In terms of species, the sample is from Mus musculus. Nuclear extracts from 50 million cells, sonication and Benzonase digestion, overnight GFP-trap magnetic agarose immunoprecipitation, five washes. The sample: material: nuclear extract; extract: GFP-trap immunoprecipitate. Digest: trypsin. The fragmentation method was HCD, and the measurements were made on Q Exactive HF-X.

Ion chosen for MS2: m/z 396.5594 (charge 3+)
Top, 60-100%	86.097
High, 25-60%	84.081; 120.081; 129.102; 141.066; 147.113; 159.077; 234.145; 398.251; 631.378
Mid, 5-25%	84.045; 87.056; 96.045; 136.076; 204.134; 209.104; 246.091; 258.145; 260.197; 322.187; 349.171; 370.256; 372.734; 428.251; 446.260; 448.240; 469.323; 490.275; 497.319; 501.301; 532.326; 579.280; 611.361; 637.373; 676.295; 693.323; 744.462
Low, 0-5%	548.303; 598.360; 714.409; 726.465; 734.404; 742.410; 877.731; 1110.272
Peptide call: GESGILGKEGLK
Reliability: 0.99
Modified residues: none | Calculated mass: 1186.6558 Da | Matched intensity: 48% | Cleavages seen: 6 of 11 | Protein: U4/U6 small nuclear ribonucleoprotein Prp4 (Prpf4, Q9DAW6) | Position in protein: 45-56 | Observed mass: 1186.656 Da
Peak identities:
147.113  y1
260.197  y2
446.260  y4
631.378  y6
744.462  y7
372.734  y7^2+
501.301  y10^2+
742.410  b8
129.102  y1-18
428.251  y4-18
159.077  a2
258.145  int(SGI)
84.045  Imm-E-18
84.081  Imm-K-17
86.097  Imm-L/I
Likely interfering peptide: RGLAVNMVDSK (3+, m/z 397.22): y2 234.145, y3 349.171, b4 398.251, y4 448.240, b5 497.319, y5 579.280, b6 611.361, y6 693.323